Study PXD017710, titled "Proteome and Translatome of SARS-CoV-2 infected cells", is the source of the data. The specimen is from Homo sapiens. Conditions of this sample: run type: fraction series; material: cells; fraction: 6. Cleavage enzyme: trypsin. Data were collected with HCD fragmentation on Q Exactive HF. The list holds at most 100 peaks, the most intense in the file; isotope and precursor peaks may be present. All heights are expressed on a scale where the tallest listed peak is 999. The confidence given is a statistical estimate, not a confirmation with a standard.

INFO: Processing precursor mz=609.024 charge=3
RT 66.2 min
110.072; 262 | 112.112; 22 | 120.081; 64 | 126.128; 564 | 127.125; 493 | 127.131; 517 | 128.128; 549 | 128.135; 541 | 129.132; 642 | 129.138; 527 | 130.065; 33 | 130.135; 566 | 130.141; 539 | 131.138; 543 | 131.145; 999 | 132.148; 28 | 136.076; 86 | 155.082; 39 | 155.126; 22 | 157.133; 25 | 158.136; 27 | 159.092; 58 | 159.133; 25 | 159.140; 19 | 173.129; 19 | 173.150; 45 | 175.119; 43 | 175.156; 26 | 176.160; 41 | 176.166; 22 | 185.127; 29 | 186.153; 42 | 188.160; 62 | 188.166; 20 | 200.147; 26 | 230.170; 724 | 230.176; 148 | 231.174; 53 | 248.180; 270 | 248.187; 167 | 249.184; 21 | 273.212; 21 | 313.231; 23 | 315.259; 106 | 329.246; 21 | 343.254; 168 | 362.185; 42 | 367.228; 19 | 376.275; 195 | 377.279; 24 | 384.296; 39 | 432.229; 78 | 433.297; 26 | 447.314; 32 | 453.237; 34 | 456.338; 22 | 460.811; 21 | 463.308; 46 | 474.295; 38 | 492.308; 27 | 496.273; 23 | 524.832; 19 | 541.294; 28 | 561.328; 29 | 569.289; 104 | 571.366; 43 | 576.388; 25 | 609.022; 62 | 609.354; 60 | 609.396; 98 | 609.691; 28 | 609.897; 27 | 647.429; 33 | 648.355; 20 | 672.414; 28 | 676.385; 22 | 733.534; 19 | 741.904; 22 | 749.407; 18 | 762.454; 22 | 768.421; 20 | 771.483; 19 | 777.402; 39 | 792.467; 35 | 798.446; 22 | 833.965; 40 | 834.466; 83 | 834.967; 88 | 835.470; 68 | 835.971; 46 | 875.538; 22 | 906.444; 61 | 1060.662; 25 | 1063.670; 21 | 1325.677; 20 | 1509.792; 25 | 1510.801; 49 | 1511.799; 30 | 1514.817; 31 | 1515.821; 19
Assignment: [+229.1629]-LMSSEEWK[+229.1629]K[+229.1629], probability 0.99
Molecular formula: C74[13C]12H140N15[15N]3O22S; Calculated monoisotopic mass: 1824.0424 Da; Matched intensity: 72%; Cleavages seen: 8 of 8; Protein: Unconventional myosin-VIIb (MYO7B, Q6PIF6); Residues: 1968-1976
Peak labels: tag reporter (126.128) | tag reporter (127.125) | tag reporter (127.131) | tag reporter (128.128) | tag reporter (128.135) | tag reporter (129.132) | tag reporter (129.138) | tag reporter (130.135) | tag reporter (130.141) | tag reporter (131.138) | tag reporter (131.145) | tag reporter isotope (132.148) | W immonium (159.092) | whole tag (230.170) | whole tag isotope (231.174) | a1 (315.259) | b1 (343.254) | y1 (376.275) | y1 isotope (377.279) | b2 (474.295) | y4 2+ (524.832) | b3 (561.328) | p 3+ (609.022) | p 3+ isotope (609.354) | p 3+ 2nd isotope (609.691) | b4 (648.355) | y7 2+ (676.385) | y2 (733.534) | y8 2+ (741.904) | a5 (749.407) | b5 (777.402) | b6 (906.444)